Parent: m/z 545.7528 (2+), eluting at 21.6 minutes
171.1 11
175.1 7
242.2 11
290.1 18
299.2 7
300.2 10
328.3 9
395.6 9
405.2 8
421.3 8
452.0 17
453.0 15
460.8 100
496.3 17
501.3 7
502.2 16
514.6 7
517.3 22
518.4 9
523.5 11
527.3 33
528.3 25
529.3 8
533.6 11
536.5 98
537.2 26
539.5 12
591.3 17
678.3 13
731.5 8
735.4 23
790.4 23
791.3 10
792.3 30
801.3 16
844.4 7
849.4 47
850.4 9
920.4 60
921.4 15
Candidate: VAAGGGSWDDR (0.99)
Precursor error: +6.5 ppm; Matched intensity: 63%; Bond coverage: 10 of 10; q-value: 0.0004; Precursor neutral mass: 1089.491 Da; Termini: one end was not made by the enzyme
Peak labels:
m/z 175.1: y1
m/z 290.1: y2
m/z 405.2: y3
m/z 591.3: y4
m/z 678.3: y5
m/z 735.4: y6
m/z 792.3: y7
m/z 849.4: y8
m/z 920.4: y9
m/z 460.8: y9++
m/z 496.3: y10++
m/z 171.1: b2
m/z 242.2: b3
m/z 299.2: b4
m/z 801.3: b9
m/z 536.5: precursor-H2O++
m/z 850.4: y8 isotope
m/z 921.4: y9 isotope

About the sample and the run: Synthetic tryptic peptides representing human proteins were made in pools of about 1,000 peptides and measured by LC-MS/MS. Runs differ by peptide pool and by fragmentation method (HCD, CID, ETD, EThCD), to build a spectral library for deep-learning spectrum prediction. Recorded for this sample: run type: standard; material: synthetic tryptic peptide pool. Fragmentation was carried out by CID, with Orbitrap Fusion ETD as the instrument. Fragment tolerance: 0.5 m/z. Sample: chemically synthesised peptides.